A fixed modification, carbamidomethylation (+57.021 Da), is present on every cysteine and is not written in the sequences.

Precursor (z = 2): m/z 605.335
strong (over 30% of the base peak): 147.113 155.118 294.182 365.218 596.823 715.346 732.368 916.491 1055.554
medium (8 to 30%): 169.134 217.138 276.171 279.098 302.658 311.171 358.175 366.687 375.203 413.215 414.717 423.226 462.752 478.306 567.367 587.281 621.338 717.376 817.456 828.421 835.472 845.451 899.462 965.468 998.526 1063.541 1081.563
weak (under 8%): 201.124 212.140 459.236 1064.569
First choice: (+26.02)-KGYTQQLAFK
Estimated confidence: 0.90
Competing matches: none found
Mods: an acetaldehyde adduct on the N-terminus | Calculated mass: 1208.6554 Da | Cleavages seen: 8 of 9 | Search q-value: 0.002 | Source protein: Complement C3 (C3, P01027) | Order not fixed by the main ion series: T4-Q5
Explained peaks:
596.823	precursor-NH3++
147.113	y(1)
294.182	y(2)
916.491	b(8)
155.118	b(1)
732.368	b(6)
1055.554	y(9)
365.218	y(3)
715.346	b(6)-NH3
845.451	b(7)
899.462	b(8)-NH3
358.175	b(3)-NH3
835.472	y(7)
366.687	b(6)++
998.526	y(8)
828.421	b(7)-NH3
478.306	y(4)
587.281	b(5)-NH3
414.717	b(7)-NH3++
817.456	y(7)-H2O
375.203	b(3)
276.171	y(2)-H2O
302.658	b(5)++
423.226	b(7)++
212.140	b(2)

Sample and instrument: The sample material stems from Mus musculus. Sample conditions: genotype: wild type; material: platelet releasate; treatment: thrombin 0.5 U/ml; time: 5 min; sex: male. Digest: trypsin. The mass spectrometer used was Q Exactive HF, with HCD as the fragmentation method.